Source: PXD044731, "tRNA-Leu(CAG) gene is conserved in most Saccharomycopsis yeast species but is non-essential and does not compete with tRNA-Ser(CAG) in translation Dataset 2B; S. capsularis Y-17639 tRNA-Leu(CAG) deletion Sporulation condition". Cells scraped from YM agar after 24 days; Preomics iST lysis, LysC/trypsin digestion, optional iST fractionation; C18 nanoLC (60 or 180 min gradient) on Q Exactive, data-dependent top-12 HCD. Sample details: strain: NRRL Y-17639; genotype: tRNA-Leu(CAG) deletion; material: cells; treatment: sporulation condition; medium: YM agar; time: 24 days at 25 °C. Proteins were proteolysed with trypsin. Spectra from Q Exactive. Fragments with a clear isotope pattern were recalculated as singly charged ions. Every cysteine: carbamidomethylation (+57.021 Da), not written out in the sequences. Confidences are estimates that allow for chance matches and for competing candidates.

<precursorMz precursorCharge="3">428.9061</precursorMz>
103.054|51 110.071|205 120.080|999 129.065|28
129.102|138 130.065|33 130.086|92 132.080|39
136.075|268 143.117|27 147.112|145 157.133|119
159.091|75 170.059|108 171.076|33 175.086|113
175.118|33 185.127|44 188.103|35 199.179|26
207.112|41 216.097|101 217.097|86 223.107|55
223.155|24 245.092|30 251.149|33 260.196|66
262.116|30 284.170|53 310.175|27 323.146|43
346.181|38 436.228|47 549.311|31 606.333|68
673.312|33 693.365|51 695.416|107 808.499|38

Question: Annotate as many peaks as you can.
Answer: {"Imm-H": 110.071, "Imm-F": 120.080, "y1-H2O": 129.102, "y1-NH3": 130.086, "y1": 147.112, "internal NT-CO": 188.103, "internal NT": 216.097, "internal HI-CO": 223.155, "b2-NH3": 245.092, "internal HI": 251.149, "y2": 260.196, "b2": 262.116, "internal GQH": 323.146, "internal LGQH": 436.228, "y6": 695.416, "y7": 808.499}

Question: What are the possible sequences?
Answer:
- FNTNLGQHILK, probability 0.99

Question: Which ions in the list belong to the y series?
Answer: y1, y2, y6 and y7.